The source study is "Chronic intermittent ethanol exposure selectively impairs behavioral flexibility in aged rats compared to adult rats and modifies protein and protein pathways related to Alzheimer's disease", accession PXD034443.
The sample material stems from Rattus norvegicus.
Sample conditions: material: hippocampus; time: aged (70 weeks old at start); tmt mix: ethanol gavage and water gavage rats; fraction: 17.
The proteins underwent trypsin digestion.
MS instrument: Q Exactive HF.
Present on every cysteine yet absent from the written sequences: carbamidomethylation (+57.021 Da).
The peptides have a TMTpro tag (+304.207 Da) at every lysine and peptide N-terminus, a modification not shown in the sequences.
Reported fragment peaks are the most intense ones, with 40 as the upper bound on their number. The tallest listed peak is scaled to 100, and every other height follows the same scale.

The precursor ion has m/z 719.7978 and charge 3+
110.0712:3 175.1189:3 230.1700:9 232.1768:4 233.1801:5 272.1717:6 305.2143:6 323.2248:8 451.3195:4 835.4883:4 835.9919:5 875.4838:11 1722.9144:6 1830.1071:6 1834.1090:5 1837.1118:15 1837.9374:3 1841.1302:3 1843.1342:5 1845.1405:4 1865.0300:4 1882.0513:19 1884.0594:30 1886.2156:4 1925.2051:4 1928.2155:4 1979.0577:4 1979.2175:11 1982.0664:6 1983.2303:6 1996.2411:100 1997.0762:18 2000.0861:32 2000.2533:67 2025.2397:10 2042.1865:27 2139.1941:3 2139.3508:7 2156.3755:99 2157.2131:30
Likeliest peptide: LKKPLQQHPR (prob. 90%)
Elemental formula: C80[13C]21H172N22[15N]6O22 | Matched intensity: 6% | Protein: Sorbin and SH3 domain containing 1 (Sorbs1, A0ABK0LDC1) | Taxon: Rattus norvegicus | Precursor neutral mass: 2156.372 Da | Residues the ladder does not order: L1-K3, P4-H8
Explained peaks: {"H immonium": 110.0712, "y1": 175.1189, "y2": 272.1717, "cleaved tag": 305.2143, "y7": 875.4838, "b8": 1886.2156}